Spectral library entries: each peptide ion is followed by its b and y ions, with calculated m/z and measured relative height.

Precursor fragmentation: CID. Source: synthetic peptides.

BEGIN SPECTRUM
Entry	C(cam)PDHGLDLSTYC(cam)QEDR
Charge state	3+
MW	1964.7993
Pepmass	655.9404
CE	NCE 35
   ProductMz    intensity   annotation
--------------------------------------
      210.10          0.4         y3++
      258.09          0.9          b2+
      274.13          3.2         y4++
      290.15         14.5          y2+
      354.14         20.0         y5++
      373.12          3.7          b3+
      398.16         16.6         b7++
      419.19         17.6          y3+
      435.67         36.5         y6++
      454.70         40.5         b8++
      486.20         32.8         y7++
      498.22         24.1         b9++
      510.18          6.8          b4+
      529.71         28.7         y8++
      547.25         39.5          y4+
      548.74         37.0        b10++
      567.20          5.6          b5+
      586.26         14.1         y9++
      630.27         41.8        b11++
      680.28         14.8          b6+
      700.31          1.8        y11++
      707.28        100.0          y5+
      710.29         29.6        b12++
      728.82          3.0        y12++
      774.32         14.7        b13++
      795.31         18.2          b7+
      797.35         10.3        y13++
      838.84         21.7        b14++
      870.34         82.2          y6+
      896.35         18.3        b15++
      903.39          1.7        y15++
      908.39         24.2          b8+
      971.39         31.3          y7+
      995.43         20.7          b9+
     1058.42         22.3          y8+
     1096.47         13.9         b10+
     1171.50          2.2          y9+
     1259.54          4.4         b11+
     1286.53          1.3         y10+
     1419.57          1.2         b12+
END SPECTRUM

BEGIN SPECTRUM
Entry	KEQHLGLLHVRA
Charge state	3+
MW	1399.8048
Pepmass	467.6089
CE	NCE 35
   ProductMz    intensity   annotation
--------------------------------------
      241.65         25.4         y4++
      246.16          5.9          y2+
      258.14          2.0          b2+
      262.13          3.8         b4++
      298.19         16.8         y5++
      318.68          7.7         b5++
      345.22         32.3          y3+
      347.19         10.2         b6++
      354.73          5.6         y6++
      383.24         15.9         y7++
      386.20          3.2          b3+
      403.73         35.2         b7++
      439.78         43.0         y8++
      460.27         34.3         b8++
      482.28         82.0          y4+
      508.31         18.3         y9++
      523.26         29.7          b4+
      528.80         19.9         b9++
      572.34         19.7        y10++
      578.34          2.5        b10++
      595.37         34.8          y5+
      636.35         18.3          b5+
      636.86        100.0        y11++
      656.39         11.2        b11++
      693.37          5.5          b6+
      708.45          9.2          y6+
      765.47         30.4          y7+
      806.45         14.9          b7+
      878.56          5.5          y8+
      919.54          6.0          b8+
     1015.62          1.0          y9+
END SPECTRUM

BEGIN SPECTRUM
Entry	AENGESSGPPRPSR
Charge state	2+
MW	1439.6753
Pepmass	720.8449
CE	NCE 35
   ProductMz    intensity   annotation
--------------------------------------
      315.13          0.9          b3+
      359.20         17.7          y3+
      372.15          0.6          b4+
      383.72          3.9         y7++
      427.24          2.3         y8++
      470.75         46.6         y9++
      501.19          2.9          b5+
      515.30          1.1          y4+
      535.27          1.3        y10++
      563.78          9.4        y11++
      590.27          0.6        b12++
      612.36         21.3          y5+
      620.81        100.0        y12++
      675.26          1.8          b7+
      685.33          5.3        y13++
      709.41          5.7          y6+
      732.28          0.7          b8+
      766.43          5.4          y7+
      829.33          0.2          b9+
      853.46          2.3          y8+
      940.50          4.9          y9+
     1069.54          0.1         y10+
     1082.49         17.5         b11+
     1126.56          0.9         y11+
     1179.54          0.3         b12+
     1266.57          8.0         b13+
END SPECTRUM

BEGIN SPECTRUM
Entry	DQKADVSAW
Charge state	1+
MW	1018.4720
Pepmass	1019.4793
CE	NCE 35
   ProductMz    intensity   annotation
--------------------------------------
      363.17          1.3          y3+
      372.19          2.9          b3+
      443.22         17.8          b4+
      462.23          0.7          y4+
      558.25         24.2          b5+
      577.26          0.8          y5+
      648.30          3.4          y6+
      657.32         76.3          b6+
      744.35         33.0          b7+
      776.39         27.1          y7+
      815.39        100.0          b8+
      904.45         82.2          y8+
END SPECTRUM

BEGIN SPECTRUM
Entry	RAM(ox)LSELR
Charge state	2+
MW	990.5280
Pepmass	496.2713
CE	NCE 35
   ProductMz    intensity   annotation
--------------------------------------
      175.12          6.5          y1+
      228.15          1.2          b2+
      244.64          0.4         b4++
      252.64          0.3         y4++
      288.15        100.0         b5++
      288.20        100.0          y2+
      375.18          0.7          b3+
      382.70          0.4         y6++
      417.25          0.6          y3+
      418.22          0.4         y7++
      488.26         56.8          b4+
      504.28          0.9          y4+
      575.30          2.3          b5+
      617.36          1.5          y5+
      704.34         81.0          b6+
      764.40          0.7          y6+
      817.42          6.7          b7+
      835.43          1.9          y7+
END SPECTRUM

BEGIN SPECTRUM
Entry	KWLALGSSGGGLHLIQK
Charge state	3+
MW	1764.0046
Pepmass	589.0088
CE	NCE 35
   ProductMz    intensity   annotation
--------------------------------------
      214.64          0.6         b3++
      250.15          0.4         b4++
      251.17          0.7         y4++
      275.17          3.0          y2+
      315.18          4.2          b2+
      319.70          3.2         y5++
      335.21          0.3         b6++
      376.24          2.8         y6++
      388.26          6.9          y3+
      404.76          4.2         y7++
      422.24          1.0         b8++
      428.27          6.6          b3+
      433.27          5.0         y8++
      450.75          1.1         b9++
      461.78          4.4         y9++
      479.26          2.8        b10++
      499.30          7.9          b4+
      501.34          6.9          y4+
      505.29          2.7        y10++
      548.81          6.6        y11++
      564.31          8.0        b12++
      577.32         27.9        y12++
      612.39          6.1          b5+
      632.84         12.1        b13++
      633.86         19.5        y13++
      638.40         12.2          y5+
      669.38         28.1        y14++
      669.41         28.1          b6+
      689.39          6.5        b14++
      725.92         47.1        y15++
      745.93         13.2        b15++
      751.48          5.5          y6+
      756.44          5.4          b7+
      808.50          4.7          y7+
      809.96         23.6        b16++
      818.96        100.0        y16++
      843.47          1.9          b8+
      865.53          4.5          y8+
      900.49          1.2          b9+
      922.55          4.0          y9+
      957.52          1.6         b10+
     1009.58          3.4         y10+
     1014.54          3.0         b11+
     1096.61          1.3         y11+
     1127.62          1.3         b12+
     1153.63          4.3         y12+
     1264.68          0.4         b13+
     1266.72          0.9         y13+
     1337.75          1.2         y14+
     1490.85          0.4         b15+
END SPECTRUM